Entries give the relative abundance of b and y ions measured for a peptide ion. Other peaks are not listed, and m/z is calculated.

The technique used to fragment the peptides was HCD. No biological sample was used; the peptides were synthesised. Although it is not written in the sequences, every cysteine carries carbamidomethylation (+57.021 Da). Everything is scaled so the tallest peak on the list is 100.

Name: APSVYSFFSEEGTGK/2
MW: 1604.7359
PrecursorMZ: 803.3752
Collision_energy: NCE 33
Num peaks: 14
147.113 100 y1
169.097 55 b2
204.134 16 y2
256.129 36 b3
355.198 20 b4
362.203 29 y4
491.246 27 y5
620.289 17 y6
707.321 36 y7
854.389 36 y8
1001.457 30 y9
1088.490 63 y10
1251.553 82 y11
1350.621 53 y12

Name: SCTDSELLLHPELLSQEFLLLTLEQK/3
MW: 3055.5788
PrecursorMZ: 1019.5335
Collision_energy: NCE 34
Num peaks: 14
147.113 4 y1
248.070 11 b2
275.171 5 y2
404.214 4 y3
464.145 3 b4
517.298 5 y4
618.346 10 y5
731.430 5 y6
844.514 7 y7
957.598 6 y8
1019.471 100 b9
1104.666 4 y9
1233.709 3 y10
1448.800 4 y12

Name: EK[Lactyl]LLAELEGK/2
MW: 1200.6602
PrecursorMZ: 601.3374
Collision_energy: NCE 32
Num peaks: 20
147.113 39 y1
204.134 50 y2
288.155 34 y5++
330.166 58 b2
333.177 33 y3
380.216 3 y7++
436.758 1 y8++
443.250 29 b3
446.261 36 y4
536.816 6 y9++
556.334 5 b4
575.304 27 y5
627.371 4 b5
646.341 96 y6
756.414 1 b6
759.425 100 y7
872.509 98 y8
998.540 3 b8
1055.562 1 b9
1072.625 4 y9

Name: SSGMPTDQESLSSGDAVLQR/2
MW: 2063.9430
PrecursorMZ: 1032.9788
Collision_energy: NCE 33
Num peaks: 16
175.119 71 y1
232.093 54 b3
303.178 17 y2
586.367 62 y5
758.416 39 y7
845.448 57 y8
851.916 28 y16++
932.480 100 y9
933.362 15 b9
1045.564 36 y10
1132.596 88 y11
1261.638 55 y12
1389.697 37 y13
1504.724 31 y14
1605.771 27 y15
1702.824 58 y16

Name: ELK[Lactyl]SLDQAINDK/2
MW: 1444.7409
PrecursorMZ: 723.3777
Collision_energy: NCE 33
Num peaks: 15
147.113 12 y1
243.134 7 b2
262.140 16 y2
376.183 54 y3
443.250 25 b3
489.267 25 y4
530.282 2 b4
560.304 28 y5
602.314 6 y10++
688.362 18 y6
803.389 45 y7
916.473 34 y8
957.489 3 b8
1003.505 100 y9
1203.622 24 y10